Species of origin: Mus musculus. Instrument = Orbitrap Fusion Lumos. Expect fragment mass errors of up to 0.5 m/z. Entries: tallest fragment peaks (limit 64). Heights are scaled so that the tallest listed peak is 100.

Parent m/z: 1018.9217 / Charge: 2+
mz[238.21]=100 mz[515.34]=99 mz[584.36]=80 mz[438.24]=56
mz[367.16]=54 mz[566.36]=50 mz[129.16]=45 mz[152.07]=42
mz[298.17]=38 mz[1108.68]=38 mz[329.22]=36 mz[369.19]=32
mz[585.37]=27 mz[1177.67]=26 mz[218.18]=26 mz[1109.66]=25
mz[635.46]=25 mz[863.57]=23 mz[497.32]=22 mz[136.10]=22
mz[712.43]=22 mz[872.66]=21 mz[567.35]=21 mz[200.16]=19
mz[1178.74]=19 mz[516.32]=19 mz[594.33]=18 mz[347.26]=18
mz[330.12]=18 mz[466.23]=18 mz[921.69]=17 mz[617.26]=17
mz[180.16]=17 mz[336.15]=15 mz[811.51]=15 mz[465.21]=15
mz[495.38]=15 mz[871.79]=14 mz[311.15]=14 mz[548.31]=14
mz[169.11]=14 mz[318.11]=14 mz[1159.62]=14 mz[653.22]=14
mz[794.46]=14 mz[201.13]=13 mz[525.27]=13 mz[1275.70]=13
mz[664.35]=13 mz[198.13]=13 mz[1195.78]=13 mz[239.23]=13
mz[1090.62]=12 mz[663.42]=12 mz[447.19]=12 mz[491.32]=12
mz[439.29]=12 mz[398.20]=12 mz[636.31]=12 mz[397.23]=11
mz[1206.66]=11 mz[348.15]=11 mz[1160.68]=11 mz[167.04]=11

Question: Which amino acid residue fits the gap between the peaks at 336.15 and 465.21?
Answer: Taking the difference yields 129.06, in agreement with glutamate (E), residue mass 129.04.

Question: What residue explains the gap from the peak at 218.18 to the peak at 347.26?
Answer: A residue mass of 129.04, that of glutamate (E), matches the observed gap of 129.08.

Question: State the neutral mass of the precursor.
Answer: The neutral mass is 2035.829 Da, from (m/z − 1.00728) × 2.

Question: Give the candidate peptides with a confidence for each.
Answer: S(+79.97)PAEAKS(+79.97)PAEVKS(+79.97)PAEAK, almost certain, 99%

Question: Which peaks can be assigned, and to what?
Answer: {"y1-18": 129.16, "b2-98": 167.04, "y2-18": 200.16, "y2": 218.18, "b3-98": 238.21, "b3-18": 318.11, "y3-18": 329.22, "b3": 336.15, "y3": 347.26, "b4-98": 367.16, "b5-98": 438.24, "b5-98 M+1": 439.29, "b4-18": 447.19, "b4": 465.21, "y5-18": 497.32, "y5": 515.34, "y5 M+1": 516.32, "b6-98": 566.36, "b6-98 M+1": 567.35, "y6-98": 584.36, "y6-98 M+1": 585.37, "b6": 664.35, "y7-98": 712.43, "y8-98": 811.51, "y11-98": 1108.68, "y11": 1206.66, "y12-98": 1275.70}

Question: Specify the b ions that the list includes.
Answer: b3, b4 and b6.

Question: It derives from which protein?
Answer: Neurofilament heavy polypeptide (Nefh, P19246), residues 691 to 708.